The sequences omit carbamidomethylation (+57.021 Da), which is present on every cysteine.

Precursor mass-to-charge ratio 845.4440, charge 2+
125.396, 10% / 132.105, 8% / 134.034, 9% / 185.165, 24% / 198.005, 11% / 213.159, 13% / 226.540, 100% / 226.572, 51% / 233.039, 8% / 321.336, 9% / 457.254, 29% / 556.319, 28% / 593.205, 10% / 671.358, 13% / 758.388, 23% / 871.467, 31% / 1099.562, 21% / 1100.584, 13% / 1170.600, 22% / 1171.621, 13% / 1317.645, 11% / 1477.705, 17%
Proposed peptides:
1. LVGSYADLLSDVPANR - confident, 99%
PTMs: none | Error: +0.1 ppm | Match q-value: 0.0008 | Neutral mass: 1688.873 Da | Specificity: one end was not made by the enzyme | Residues whose order the peaks leave open: L1-V2, G3-Y5, D7-L8, P13-R16
Peak assignments: 871.467 (y8); 457.254 (y4); 556.319 (y5); 185.165 (a2); 758.388 (y7); 1170.600 (y11); 1099.562 (y10); 1477.705 (y14); 671.358 (y6); 213.159 (b2)

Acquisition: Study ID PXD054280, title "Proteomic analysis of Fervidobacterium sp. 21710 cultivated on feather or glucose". Proteolysis: trypsin. These spectra were measured on Orbitrap Exploris 480.